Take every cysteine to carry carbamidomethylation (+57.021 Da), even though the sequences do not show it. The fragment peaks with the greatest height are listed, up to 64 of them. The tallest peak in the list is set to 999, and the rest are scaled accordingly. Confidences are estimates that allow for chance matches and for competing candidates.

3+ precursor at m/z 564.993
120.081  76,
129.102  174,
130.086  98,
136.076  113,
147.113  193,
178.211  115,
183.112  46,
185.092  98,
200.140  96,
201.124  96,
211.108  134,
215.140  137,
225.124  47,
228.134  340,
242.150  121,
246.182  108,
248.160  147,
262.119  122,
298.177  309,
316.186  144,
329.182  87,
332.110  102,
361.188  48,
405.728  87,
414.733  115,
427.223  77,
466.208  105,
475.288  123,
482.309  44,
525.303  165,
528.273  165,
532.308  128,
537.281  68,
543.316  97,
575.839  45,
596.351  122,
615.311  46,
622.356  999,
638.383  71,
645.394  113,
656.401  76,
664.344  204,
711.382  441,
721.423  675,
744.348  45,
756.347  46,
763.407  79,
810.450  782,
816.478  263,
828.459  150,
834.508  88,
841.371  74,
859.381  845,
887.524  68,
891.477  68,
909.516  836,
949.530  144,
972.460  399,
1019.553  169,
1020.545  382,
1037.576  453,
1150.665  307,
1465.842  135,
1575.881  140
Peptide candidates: {"VQTTLLQVVDNHVVK": "firm"}
Molecular formula: C75H129N21O23; Calculated mass: 1691.9570 Da; Explained intensity: 50%; Bonds covered: 11 of 14; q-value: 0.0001; Protein match: Large ribosomal subunit protein uL3m (LOC113493294, A0A7E5VFE7); Position in protein: 113-127; Measured neutral mass: 1691.957 Da; Residues whose order the peaks leave open: V1-Q2, T4-L5, H12-V13
Peak identities:
120.081  76 (?),
129.102  174 (y1-H2O),
130.086  98 (y1-NH3),
136.076  113 (?),
147.113  193 (y1),
178.211  115 (?),
183.112  46 (?),
185.092  98 (?),
200.140  96 (a2),
201.124  96 (?),
211.108  134 (b2-NH3),
215.140  137 (internal TL),
225.124  47 (?),
228.134  340 (b2),
242.150  121 (internal LQ),
246.182  108 (y2),
248.160  147 (?),
262.119  122 (?),
298.177  309 (internal TTL-H2O),
316.186  144 (internal TTL),
329.182  87 (b3),
332.110  102 (?),
361.188  48 (?),
405.728  87 (y7²⁺),
414.733  115 (?),
427.223  77 (?),
466.208  105 (internal VDNH),
475.288  123 (?),
482.309  44 (y4),
525.303  165 (b5-H2O),
528.273  165 (?),
532.308  128 (?),
537.281  68 (?),
543.316  97 (b5),
575.839  45 (y10²⁺),
596.351  122 (y5),
615.311  46 (?),
622.356  999 (?),
638.383  71 (b6-H2O),
645.394  113 (?),
656.401  76 (b6),
664.344  204 (?),
711.382  441 (y6),
721.423  675 (?),
744.348  45 (?),
756.347  46 (?),
763.407  79 (?),
810.450  782 (y7),
816.478  263 (?),
828.459  150 (?),
834.508  88 (?),
841.371  74 (?),
859.381  845 (?),
887.524  68 (?),
891.477  68 (?),
909.516  836 (y8),
949.530  144 (?),
972.460  399 (?),
1019.553  169 (?),
1020.545  382 (y9-NH3),
1037.576  453 (y9),
1150.665  307 (y10),
1465.842  135 (y13),
1575.881  140 (y14-H2O)

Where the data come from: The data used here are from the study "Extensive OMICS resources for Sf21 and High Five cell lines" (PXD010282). Organisms in this study: Spodoptera frugiperda and Trichoplusia ni. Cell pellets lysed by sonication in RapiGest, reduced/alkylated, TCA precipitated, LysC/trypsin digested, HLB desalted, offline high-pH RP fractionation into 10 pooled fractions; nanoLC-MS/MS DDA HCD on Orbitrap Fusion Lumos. Experimental condition: strain: High Five; material: cells; extract: tryptic peptides, high pH reversed-phase prefractionated; method: MaxQuant Andromeda peak list, HCD FTMS. Proteolysis was carried out with trypsin. Multiply charged fragments may be listed at their singly charged m/z, since the data were charge-deconvoluted.